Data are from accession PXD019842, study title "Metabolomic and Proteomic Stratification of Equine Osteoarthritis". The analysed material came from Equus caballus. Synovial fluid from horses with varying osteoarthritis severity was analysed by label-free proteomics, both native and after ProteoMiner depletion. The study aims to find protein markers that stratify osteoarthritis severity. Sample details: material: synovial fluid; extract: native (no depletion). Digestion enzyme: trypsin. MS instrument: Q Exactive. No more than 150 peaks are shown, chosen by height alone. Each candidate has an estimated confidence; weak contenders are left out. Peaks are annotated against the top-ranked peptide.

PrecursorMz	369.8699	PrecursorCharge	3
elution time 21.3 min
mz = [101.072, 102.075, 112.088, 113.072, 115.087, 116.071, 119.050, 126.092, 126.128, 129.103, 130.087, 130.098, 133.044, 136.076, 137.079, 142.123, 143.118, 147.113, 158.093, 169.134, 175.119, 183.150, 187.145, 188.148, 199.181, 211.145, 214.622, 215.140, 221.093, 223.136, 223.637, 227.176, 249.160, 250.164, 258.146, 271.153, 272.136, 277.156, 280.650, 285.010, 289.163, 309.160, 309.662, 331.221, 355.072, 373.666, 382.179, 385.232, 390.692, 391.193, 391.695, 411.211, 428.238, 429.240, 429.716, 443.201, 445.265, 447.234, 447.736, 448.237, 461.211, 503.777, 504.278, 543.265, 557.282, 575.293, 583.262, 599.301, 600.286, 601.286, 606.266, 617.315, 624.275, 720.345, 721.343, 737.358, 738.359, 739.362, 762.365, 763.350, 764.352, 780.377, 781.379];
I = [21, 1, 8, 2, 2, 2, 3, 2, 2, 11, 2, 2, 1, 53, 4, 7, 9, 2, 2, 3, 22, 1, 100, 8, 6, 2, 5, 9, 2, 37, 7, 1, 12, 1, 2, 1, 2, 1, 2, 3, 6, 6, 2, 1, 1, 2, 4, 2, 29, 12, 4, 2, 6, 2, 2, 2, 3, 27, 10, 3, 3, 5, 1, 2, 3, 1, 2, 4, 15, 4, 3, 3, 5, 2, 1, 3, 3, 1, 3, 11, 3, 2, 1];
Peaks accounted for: 175.119 is y1 +R; 331.221 is y2 +R; 445.265 is y3 +N; 223.136 is y3++; 280.650 is y4++ +N(+0.98); 617.315 is y5 +G; 309.160 is y5++; 780.377 is y6 +Y; 390.692 is y6++; 447.234 is y7++ +I; 503.777 is y8++ +L; 215.140 is b2 +TL; 158.093 is y1-NH3; 428.238 is y3-NH3; 214.622 is y3-NH3++; 543.265 is y4-NH3; 272.136 is y4-NH3++; 600.286 is y5-NH3; 763.350 is y6-NH3; 382.179 is y6-NH3++; 187.145 is a2; 199.181 is LI-CO internal; 221.093 is YG internal; 227.176 is LI internal; 249.160 is IY-CO internal; 271.153 is NR internal; 277.156 is IY internal; 443.201 is GN(+0.98)NR internal; 112.088 is R-NH3 immonium; 136.076 is Y immonium; 137.079 is Y immonium isotope; 188.148 is a2 isotope; 223.637 is y3++ isotope; 250.164 is IY-CO internal isotope; 309.662 is y5++ isotope; 391.193 is y6++ isotope; 391.695 is y6++ 2nd isotope; 429.240 is y3-NH3 isotope; 447.736 is y7++ isotope; 448.237 is y7++ 2nd isotope; 504.278 is y8++ isotope; 601.286 is y5-NH3 isotope; 764.352 is y6-NH3 isotope; 781.379 is y6 isotope
Candidates:
1. TLIYGN(+0.98)NRR (confidence 99%)
Mods: deamidation on N6
Precursor error: +4.2 ppm
Intensity explained: 78%
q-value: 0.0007
Observed mass: 1106.588 Da